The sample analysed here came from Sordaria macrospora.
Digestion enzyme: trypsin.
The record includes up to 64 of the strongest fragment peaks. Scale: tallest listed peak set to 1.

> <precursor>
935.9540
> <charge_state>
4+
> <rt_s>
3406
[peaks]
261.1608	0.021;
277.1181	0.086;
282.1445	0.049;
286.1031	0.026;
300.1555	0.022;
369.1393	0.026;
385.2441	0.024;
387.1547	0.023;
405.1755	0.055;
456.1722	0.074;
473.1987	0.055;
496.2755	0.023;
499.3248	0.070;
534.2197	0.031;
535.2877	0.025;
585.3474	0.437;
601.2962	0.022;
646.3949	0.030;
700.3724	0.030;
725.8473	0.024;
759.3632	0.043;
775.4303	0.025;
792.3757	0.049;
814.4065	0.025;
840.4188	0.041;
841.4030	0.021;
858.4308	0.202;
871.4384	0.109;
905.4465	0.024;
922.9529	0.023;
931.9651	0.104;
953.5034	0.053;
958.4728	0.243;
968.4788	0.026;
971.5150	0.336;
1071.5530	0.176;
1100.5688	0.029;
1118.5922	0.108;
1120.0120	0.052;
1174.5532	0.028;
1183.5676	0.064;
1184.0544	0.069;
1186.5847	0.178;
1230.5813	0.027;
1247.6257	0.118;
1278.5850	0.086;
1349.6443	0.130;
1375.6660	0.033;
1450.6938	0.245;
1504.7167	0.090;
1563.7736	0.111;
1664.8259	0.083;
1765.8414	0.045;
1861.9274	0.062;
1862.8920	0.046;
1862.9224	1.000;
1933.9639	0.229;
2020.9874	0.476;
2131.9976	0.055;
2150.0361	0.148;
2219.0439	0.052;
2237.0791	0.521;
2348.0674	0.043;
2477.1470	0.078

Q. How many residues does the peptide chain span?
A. Number of residues: 35.

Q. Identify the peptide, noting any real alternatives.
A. GDSNVKGTVIFEQESESAPTTITYDISGNDPNAKR
Reliability: 99%
Alternative assignments: none

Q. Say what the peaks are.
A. 585.35: y5; 700.37: y6; 814.41: y7; 871.44: y8; 958.47: y9; 1071.55: y10; 1186.58: y11; 1349.64: y12; 1450.69: y13; 725.85: y13(2+); 1563.77: y14; 1664.83: y15; 1862.92: y17; 931.97: y17(2+); 1933.96: y18; 2020.99: y19; 2150.04: y20; 2237.08: y21; 1183.57: y22(2+); 473.20: b5; 601.30: b6; 759.36: b8; 858.43: b9; 971.52: b10; 1118.59: b11; 1247.63: b12; 1504.72: b14; 922.95: y17-18(2+); 2219.04: y21-18; 1174.55: y22-18(2+); 2477.15: y23-17; 456.17: b5-17; 840.42: b9-18; 841.40: b9-17; 953.50: b10-18; 1100.57: b11-18; 261.16: internal-IF; 277.12: internal-FE; 282.14: internal-PTT-18; 300.16: internal-PTT; 405.18: internal-FEQ; 534.22: internal-FEQE

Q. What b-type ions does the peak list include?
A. b5, b6, b8, b9, b10, b11, b12 and b14.